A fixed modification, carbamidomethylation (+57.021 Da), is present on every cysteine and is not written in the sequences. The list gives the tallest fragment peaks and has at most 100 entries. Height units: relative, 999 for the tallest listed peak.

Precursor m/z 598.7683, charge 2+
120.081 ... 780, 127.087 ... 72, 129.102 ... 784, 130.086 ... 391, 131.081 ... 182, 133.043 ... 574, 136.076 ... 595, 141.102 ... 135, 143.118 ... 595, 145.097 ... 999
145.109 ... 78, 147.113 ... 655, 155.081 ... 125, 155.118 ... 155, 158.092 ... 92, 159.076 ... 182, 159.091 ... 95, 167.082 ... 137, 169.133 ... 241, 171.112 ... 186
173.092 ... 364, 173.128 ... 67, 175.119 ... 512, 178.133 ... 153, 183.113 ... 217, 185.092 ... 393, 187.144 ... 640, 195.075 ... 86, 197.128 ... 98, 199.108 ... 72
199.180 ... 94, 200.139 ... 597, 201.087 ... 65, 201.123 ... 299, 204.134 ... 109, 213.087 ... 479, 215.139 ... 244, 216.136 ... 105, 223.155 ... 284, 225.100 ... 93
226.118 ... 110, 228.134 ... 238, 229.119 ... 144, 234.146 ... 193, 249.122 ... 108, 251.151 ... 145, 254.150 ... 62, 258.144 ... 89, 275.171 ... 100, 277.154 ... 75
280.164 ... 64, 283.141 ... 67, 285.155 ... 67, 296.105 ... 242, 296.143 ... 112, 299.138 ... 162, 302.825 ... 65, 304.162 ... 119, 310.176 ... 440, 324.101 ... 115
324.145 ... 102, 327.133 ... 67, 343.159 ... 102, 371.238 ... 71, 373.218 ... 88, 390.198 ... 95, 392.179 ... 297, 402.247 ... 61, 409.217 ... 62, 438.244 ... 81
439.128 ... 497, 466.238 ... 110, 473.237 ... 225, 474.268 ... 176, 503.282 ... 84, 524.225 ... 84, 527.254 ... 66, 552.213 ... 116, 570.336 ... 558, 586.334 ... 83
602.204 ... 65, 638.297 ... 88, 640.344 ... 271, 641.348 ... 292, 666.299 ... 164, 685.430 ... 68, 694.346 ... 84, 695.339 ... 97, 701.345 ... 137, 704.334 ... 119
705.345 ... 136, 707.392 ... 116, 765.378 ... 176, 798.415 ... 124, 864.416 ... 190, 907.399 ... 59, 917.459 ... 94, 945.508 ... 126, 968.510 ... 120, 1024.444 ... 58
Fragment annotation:
mz,ion
145.10,a2
129.10,y1-H2O
147.11,y1
136.08,immonium Y
133.04,immonium C(cam)
439.13,internal-CYD
310.18,y2
130.09,y1-NH3
173.09,b2
392.18,internal-YDL
473.24,y3
864.42,y6
701.35,y5
155.08,b2-H2O
552.21,internal-CYDL
285.16,y4-NH3++
1024.44,y7
Call: TACYDLYYK - confident, 99%
Mods: only the fixed ones
Elemental formula: C55H77N11O17S
Share of listed intensity explained: 32%
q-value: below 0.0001
Protein: Shikimate dehydrogenase (NADP(+)) (aroE, B4F1M1)
Position in protein: 210-218
Organism: Proteus mirabilis
Another precursor seems to contribute: NIGISAHIDAGK [z=2] - y2 204.13, b2 228.13, y3 275.17, y4 390.20, y5 503.28, y6 640.34, y8 798.42, y10 968.51

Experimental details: The study covers Candida albicans and Proteus mirabilis HI4320. Sample details: strain: HI4320; medium: KBM cell culture medium; treatment: none (unconditioned medium); time: 5 h. Digestion enzyme: trypsin. The mass spectrometer used for acquisition was Q Exactive HF.